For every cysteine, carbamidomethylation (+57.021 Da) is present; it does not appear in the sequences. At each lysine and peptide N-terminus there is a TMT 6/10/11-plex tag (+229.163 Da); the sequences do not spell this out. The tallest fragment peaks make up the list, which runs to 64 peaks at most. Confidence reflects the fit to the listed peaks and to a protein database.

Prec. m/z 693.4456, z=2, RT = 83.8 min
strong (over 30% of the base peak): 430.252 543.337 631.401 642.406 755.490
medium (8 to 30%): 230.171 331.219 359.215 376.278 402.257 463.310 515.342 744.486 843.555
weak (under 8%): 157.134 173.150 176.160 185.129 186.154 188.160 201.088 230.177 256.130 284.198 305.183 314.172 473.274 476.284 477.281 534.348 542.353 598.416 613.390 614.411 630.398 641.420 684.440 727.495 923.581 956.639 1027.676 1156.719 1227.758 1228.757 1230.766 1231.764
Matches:
  EAIVIPASK	confident
Modified residues: only the fixed ones
Calculated monoisotopic mass: 1384.8695 Da
Precursor error: +5.1 ppm
Share of listed intensity explained: 91%
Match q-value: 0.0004
Organism: Desulfitobacterium hafniense
Observed mass: 1384.877 Da
Peak assignments:
  157.134 int. AI-CO
  185.129 int. AI
  230.171 cleaved tag
  256.130 int. PAS
  284.198 int. AIV
  331.219 a1
  359.215 b1
  376.278 y1
  402.257 a2
  430.252 b2
  463.310 y2
  515.342 a3
  534.348 y3
  543.337 b3
  613.390 y4-H2O
  614.411 a4
  631.401 y4
  642.406 b4
  684.440 parent-H2O^2+
  727.495 a5
  744.486 y5
  755.490 b5
  843.555 y6
  923.581 b7
  956.639 y7
  1027.676 y8

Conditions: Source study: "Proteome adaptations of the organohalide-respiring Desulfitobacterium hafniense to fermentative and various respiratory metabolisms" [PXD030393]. The sample was obtained from Desulfitobacterium hafniense DCB-2. Sample details: strain: DCB-2; material: cells; extract: OFF-Gel peptide fraction; fraction: 04. The enzyme used for digestion was trypsin. Run on Orbitrap Fusion Lumos, fragmented with HCD.